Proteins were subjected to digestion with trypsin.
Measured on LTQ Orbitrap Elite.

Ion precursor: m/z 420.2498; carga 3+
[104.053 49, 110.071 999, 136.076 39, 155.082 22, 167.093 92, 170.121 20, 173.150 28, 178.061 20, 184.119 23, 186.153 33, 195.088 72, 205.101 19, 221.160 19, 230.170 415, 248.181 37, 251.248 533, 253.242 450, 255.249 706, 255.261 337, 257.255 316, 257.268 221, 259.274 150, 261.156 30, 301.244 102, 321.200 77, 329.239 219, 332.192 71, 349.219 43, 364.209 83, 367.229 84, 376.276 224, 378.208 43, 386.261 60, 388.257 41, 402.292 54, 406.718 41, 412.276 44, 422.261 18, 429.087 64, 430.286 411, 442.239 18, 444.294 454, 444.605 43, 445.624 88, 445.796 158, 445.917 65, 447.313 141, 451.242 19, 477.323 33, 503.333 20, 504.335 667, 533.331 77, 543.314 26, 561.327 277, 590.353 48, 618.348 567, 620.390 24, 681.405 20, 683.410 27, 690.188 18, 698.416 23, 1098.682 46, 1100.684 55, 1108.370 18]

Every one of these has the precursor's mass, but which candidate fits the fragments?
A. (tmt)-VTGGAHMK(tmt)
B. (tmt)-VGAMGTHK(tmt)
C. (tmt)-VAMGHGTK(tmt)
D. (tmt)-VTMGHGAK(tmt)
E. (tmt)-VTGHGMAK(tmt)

D, i.e. (tmt)-VTMGHGAK(tmt). Matched b and y ions stand at 4 for A, 4 for B, 4 for C, 12 for D and 6 for E.

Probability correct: 0.99
Annotated peaks:
104.053  M immonium
110.071  H immonium
167.093  int GH-28
195.088  int GH
230.170  intact tag
301.244  a1
321.200  y4^2
329.239  b1
376.276  y1
378.208  b5^2
402.292  a2
406.718  b6^2
412.276  b2-18
430.286  b2
442.239  b7^2
447.313  y2
504.335  y3
533.331  a3
543.314  b3-18
561.327  b3
590.353  a4
618.348  b4
698.416  y5